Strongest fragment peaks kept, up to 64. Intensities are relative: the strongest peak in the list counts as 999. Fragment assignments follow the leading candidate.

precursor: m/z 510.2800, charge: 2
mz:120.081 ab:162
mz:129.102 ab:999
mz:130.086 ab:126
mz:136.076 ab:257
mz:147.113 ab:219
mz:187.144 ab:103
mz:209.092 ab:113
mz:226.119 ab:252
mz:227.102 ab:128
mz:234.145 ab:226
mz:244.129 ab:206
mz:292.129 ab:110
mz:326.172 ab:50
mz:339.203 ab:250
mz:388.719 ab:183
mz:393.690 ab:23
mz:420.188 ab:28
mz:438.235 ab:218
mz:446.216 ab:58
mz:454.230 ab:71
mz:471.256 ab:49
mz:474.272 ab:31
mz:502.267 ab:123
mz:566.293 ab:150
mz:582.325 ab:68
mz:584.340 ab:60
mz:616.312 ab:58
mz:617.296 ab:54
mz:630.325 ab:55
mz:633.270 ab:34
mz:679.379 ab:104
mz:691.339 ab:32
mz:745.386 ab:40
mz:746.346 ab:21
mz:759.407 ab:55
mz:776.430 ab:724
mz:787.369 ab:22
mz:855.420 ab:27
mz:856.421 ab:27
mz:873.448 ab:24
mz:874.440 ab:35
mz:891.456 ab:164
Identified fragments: {"147.113": "y1", "438.235": "y3", "566.293": "y4", "679.379": "y5", "776.430": "y6", "388.719": "y6++", "891.456": "y7", "244.129": "b2", "582.325": "b5", "745.386": "b6", "873.448": "b7", "129.102": "y1-H2O", "130.086": "y1-NH3", "759.407": "y6-NH3", "226.119": "b2-H2O", "227.102": "b2-NH3", "856.421": "b7-NH3", "292.129": "int QY", "326.172": "int DPL", "339.203": "int PLQ", "420.188": "int QYQ", "454.230": "int DPLQ", "502.267": "int PLQY", "630.325": "int PLQYQ", "136.076": "imm(Y)"}
Best match: KDPLQYQK
P(correct): 0.99
Also possible: -
PTMs: none; Matched intensity: 81%; Cleavages seen: 7 of 7; From protein: RecQ-mediated genome instability protein 1 (RMI1, Q9H9A7); Position in protein: 566-573; Precursor neutral mass: 1018.545 Da; Order taken from the database: none

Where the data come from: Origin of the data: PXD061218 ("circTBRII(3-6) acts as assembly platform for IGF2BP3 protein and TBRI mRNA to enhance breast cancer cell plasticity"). The analysed material came from Homo sapiens. The proteins had been digested by trypsin. Measured on Orbitrap Exploris 480 (HCD).